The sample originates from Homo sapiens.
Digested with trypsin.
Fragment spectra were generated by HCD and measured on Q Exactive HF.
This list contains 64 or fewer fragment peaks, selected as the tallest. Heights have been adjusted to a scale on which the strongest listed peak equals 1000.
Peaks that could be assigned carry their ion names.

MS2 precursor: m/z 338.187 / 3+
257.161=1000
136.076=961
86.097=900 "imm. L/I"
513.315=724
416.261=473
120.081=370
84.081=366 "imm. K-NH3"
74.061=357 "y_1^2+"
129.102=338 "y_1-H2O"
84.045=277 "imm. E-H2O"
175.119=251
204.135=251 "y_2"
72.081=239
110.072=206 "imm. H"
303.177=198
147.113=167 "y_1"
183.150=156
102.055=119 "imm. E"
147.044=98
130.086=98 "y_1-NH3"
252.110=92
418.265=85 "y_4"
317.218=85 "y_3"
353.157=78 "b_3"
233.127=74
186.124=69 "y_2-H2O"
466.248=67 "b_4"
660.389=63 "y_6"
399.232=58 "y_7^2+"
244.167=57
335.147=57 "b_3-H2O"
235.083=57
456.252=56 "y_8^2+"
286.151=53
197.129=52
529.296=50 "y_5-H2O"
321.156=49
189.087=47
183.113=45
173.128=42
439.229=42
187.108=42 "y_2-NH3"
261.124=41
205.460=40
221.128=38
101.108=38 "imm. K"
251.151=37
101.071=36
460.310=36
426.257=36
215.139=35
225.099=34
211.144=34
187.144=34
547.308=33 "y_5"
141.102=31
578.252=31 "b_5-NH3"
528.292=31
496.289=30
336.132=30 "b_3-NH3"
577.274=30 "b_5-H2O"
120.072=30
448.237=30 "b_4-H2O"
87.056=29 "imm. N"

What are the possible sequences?
TNHIETLGK
Assignment confidence: 99%

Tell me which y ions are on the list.
y1, y2, y3, y4, y5, y6, y7 and y8.

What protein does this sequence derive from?
General transcription factor 3C polypeptide 1 (GTF3C1, Q12789), residues 270 to 278.

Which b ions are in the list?
b3 and b4.

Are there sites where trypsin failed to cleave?
No missed cleavages.